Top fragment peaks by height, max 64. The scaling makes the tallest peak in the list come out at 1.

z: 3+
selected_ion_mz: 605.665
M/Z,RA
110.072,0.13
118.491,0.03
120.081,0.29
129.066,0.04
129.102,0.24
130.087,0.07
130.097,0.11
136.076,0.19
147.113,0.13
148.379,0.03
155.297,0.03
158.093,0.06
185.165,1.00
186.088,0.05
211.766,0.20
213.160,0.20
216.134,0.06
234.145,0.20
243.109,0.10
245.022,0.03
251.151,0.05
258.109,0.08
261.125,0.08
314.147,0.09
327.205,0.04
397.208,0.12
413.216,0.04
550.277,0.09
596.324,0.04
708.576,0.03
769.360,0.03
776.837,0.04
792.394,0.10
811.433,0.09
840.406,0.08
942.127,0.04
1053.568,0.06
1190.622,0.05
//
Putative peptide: LVNAGAVHLEPFGIYSK
Confidence: firm
Modified residues: none | Elemental formula: C85H131N21O23 | Backbone bonds with an ion: 8 of 16 | Protein's organism: Bacillus subtilis | Order not shown by the fragments: L1-V2, A4-V7, L9-E10, P11-I14
Marked peaks: y1 = 147.11; y2 = 234.15; y3 = 397.21; y7 = 811.43; y9 = 1053.57; y10 = 1190.62; b2 = 213.16; b3 = 327.21; y1-H2O = 129.10; y1-NH3 = 130.09; y2-H2O = 216.13; a2 = 185.17; internal AG = 129.07; internal NA-CO = 158.09; internal NA = 186.09; internal NAG = 243.11; internal HL = 251.15; internal NAGA = 314.15; imm(H) = 110.07; imm(F) = 120.08; imm(Y) = 136.08

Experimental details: The sample analysed here came from Bacillus subtilis subsp. subtilis str. 168. Experimental condition: strain: 168. Digest: trypsin. Data were collected on Q Exactive.